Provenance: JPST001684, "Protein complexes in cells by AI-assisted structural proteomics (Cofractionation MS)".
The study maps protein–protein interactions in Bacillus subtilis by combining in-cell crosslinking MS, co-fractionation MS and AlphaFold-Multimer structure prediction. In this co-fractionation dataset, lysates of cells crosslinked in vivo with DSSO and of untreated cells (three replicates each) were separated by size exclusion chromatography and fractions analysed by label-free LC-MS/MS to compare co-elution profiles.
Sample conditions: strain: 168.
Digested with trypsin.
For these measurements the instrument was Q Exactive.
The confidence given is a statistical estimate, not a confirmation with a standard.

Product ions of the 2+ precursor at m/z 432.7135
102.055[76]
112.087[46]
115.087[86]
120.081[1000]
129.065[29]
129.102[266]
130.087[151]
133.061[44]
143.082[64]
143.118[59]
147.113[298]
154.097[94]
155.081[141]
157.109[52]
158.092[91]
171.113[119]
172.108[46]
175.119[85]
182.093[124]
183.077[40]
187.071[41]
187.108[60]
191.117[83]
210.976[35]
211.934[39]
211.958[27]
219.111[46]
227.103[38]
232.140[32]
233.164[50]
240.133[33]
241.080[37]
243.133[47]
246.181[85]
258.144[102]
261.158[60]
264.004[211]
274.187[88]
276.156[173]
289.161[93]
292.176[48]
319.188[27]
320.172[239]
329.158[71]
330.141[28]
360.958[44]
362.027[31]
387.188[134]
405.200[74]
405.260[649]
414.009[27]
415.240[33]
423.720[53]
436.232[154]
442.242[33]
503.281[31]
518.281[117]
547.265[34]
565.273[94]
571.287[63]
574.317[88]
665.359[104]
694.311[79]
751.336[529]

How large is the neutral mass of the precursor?
From (m/z − 1.00728) × 2 we get 863.412 Da.

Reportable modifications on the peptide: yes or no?
No, there is none to report.

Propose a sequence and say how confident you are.
IGEEFGGR
Confidence: 0.99

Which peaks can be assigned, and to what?
102.06,imm E
112.09,imm R-17
120.08,imm F
143.12,a2
157.11,y1-18
158.09,y1-17
171.11,b2
175.12,y1
232.14,y2
289.16,y3
436.23,y4
547.27,y5-18
565.27,y5
694.31,y6
751.34,y7

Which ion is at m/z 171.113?
The ion b2 accounts for m/z 171.113: the first 2 residues (IG), charge 1+.

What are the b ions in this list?
b2.

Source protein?
Chromosomal replication initiator protein DnaA (dnaA, P05648), residues 405 to 412.